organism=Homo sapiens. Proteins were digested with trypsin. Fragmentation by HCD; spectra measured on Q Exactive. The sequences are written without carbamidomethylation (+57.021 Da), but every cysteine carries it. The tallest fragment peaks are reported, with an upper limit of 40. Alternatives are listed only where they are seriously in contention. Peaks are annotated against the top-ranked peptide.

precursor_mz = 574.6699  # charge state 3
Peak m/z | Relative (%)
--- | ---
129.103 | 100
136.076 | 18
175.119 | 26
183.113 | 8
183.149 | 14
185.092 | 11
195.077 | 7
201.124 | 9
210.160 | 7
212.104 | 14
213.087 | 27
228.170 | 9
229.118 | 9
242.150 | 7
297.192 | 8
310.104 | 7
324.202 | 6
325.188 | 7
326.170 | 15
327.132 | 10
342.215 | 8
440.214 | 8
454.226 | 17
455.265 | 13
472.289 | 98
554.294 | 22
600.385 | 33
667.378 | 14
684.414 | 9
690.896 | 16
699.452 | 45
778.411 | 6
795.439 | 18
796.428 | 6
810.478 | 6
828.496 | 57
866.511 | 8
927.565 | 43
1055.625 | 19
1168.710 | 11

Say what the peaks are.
[(175.119, "y1+"), (183.113, "internal SI-H2O"), (185.092, "internal PS"), (201.124, "internal SI"), (210.160, "b2-H2O+"), (212.104, "internal NP"), (213.087, "internal PD"), (228.170, "b2+"), (229.118, "internal DL"), (242.150, "internal LQ"), (324.202, "b3-H2O+"), (325.188, "b3-NH3+"), (326.170, "internal PDL"), (327.132, "internal NPD"), (342.215, "b3+"), (440.214, "internal NPDL"), (455.265, "y4-NH3+"), (472.289, "y4+"), (554.294, "b5+"), (600.385, "y5+"), (667.378, "b6+"), (690.896, "y12++"), (699.452, "y6+"), (778.411, "b7-NH3+"), (795.439, "b7+"), (810.478, "y7-H2O+"), (828.496, "y7+"), (927.565, "y8+"), (1055.625, "y9+"), (1168.710, "y10+")]

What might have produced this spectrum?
{"KVNPDLQVEVKPSIR": "99%"}

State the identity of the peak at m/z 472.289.
m/z 472.289 corresponds to y4+, i.e. the last 4 residues (PSIR), charge 1+.

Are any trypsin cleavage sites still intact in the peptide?
It contains 1, located after K1.

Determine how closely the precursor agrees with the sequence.
Error in ppm: +2.5 (calculated m/z 574.6685).

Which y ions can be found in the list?
y1, y4, y5, y6, y7, y8, y9, y10 and y12.